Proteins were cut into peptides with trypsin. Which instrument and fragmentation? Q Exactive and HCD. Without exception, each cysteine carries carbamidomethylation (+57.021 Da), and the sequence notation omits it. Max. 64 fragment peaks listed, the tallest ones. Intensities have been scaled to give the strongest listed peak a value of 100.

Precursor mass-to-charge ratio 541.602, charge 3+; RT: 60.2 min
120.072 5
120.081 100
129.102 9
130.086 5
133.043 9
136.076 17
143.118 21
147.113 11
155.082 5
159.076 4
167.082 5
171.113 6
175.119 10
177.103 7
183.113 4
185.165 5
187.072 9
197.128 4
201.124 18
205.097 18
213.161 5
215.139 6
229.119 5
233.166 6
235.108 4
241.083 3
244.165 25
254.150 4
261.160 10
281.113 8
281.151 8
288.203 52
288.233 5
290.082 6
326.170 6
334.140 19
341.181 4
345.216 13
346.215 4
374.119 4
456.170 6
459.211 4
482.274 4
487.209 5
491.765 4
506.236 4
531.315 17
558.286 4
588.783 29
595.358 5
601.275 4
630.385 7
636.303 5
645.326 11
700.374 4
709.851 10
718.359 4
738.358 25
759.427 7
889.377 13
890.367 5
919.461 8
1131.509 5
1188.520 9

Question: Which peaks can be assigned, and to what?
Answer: y1 = 175.119, y2 = 288.203, y9(2+) = 588.783, y10(2+) = 645.326, y11(2+) = 709.851, y12(2+) = 738.358, b2 = 205.097, b3 = 334.140, a2 = 177.103, internal GE-CO = 159.076, internal GE = 187.072, internal DL-CO = 201.124, internal DL = 229.119, internal DEE = 374.119, immonium F = 120.081

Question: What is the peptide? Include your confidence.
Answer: FGEIPFRDEEDLR
Estimated confidence: 0.99

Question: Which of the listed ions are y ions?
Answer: y1, y2, y9, y10, y11 and y12.

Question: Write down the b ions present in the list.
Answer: b2 and b3.

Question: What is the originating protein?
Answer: Dual specificity protein phosphatase 15 (Dusp15, Q8R4V2), residues 154 to 166.

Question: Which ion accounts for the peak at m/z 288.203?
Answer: The ion y2 gives the peak at m/z 288.203; it corresponds to the last 2 residues (LR), charge 1+.